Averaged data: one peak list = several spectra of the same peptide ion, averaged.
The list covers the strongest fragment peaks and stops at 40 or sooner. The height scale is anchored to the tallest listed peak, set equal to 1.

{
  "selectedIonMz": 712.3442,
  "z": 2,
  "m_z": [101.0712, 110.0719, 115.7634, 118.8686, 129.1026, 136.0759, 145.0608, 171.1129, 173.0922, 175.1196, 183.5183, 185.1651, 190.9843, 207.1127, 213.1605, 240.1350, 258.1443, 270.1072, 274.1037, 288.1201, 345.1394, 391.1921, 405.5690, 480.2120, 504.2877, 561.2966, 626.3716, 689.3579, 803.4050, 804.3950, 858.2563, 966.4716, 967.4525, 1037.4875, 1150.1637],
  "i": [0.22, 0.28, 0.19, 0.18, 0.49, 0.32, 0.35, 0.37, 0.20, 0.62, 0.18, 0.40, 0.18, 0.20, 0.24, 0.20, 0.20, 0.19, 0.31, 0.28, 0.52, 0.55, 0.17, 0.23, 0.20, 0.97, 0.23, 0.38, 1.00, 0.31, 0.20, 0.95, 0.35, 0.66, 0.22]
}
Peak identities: 175.1196 [y1], 391.1921 [y3], 504.2877 [y4], 561.2966 [y5], 689.3579 [y6], 803.4050 [y7], 966.4716 [y8], 1037.4875 [y9], 171.1129 [b2], 258.1443 [b3], 240.1350 [b3-H2O], 145.0608 [internal GS], 270.1072 [internal SD[Methyl]A-H2O], 274.1037 [internal GSD[Methyl]], 288.1201 [internal SD[Methyl]A], 345.1394 [internal GSD[Methyl]A], 101.0712 [imm Q], 136.0759 [imm Y], 804.3950 [y7 13C]
Best hit: IGSD[Methyl]AYNQGLSER (0.99)
PTMs: methylation on D4
Formula: C59H94N18O23
Bond coverage: 10 of 12
From protein: Outer membrane protein A (ompA, P0A910)
Residues the ladder does not order: I1-G2, S11-E12

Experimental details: Source organism: Escherichia coli. Fragmentation = HCD.